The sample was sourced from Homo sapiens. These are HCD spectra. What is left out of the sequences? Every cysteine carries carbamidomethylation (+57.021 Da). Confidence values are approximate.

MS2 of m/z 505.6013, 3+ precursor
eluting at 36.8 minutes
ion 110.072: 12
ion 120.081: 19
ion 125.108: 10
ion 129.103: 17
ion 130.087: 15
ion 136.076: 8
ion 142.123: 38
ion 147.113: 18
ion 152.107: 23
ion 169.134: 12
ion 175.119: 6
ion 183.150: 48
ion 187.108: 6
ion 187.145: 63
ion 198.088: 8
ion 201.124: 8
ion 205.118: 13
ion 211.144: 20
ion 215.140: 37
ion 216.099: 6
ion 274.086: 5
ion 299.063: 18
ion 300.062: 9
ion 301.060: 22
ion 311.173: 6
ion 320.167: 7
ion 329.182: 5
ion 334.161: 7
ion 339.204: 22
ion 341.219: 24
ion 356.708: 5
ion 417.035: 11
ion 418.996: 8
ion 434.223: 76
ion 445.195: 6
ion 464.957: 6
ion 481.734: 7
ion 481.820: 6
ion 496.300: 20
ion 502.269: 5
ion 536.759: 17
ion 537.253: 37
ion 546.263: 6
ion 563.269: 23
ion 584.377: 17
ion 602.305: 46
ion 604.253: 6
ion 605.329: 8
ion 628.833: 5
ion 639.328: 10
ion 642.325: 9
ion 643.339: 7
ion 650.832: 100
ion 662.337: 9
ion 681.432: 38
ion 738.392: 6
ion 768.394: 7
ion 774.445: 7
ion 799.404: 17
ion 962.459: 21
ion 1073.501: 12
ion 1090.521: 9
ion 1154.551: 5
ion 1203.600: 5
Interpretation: LTPLQYHVTQ(deam)EKG (very high, 99%)
Chemical formula: C68H107N17O22
Calculated mass: 1513.7777 Da
Intensity explained: 59%
Protein: Methionine-R-sulfoxide reductase B3 (MSRB3, Q8IXL7)
Protein positions: 54-66
Peak labels: H immonium 110.072; Y immonium 136.076; internal PL-CO 183.150; y2-NH3 187.108; a2 187.145; internal VT 201.124; internal PL 211.144; b2 215.140; internal PLQ 339.204; y11³⁺ 434.223; y4-NH3 445.195; y8²⁺ 481.734; internal PLQY 502.269; y9-H2O²⁺ 536.759; y9-NH3²⁺ 537.253; y5 563.269; y10²⁺ 602.305; internal PLQYH 639.328; y11-NH3²⁺ 642.325; y11²⁺ 650.832; y6 662.337; internal PLQYHV 738.392; y7 799.404; y8 962.459; y9-NH3 1073.501; y9 1090.521; y10 1203.600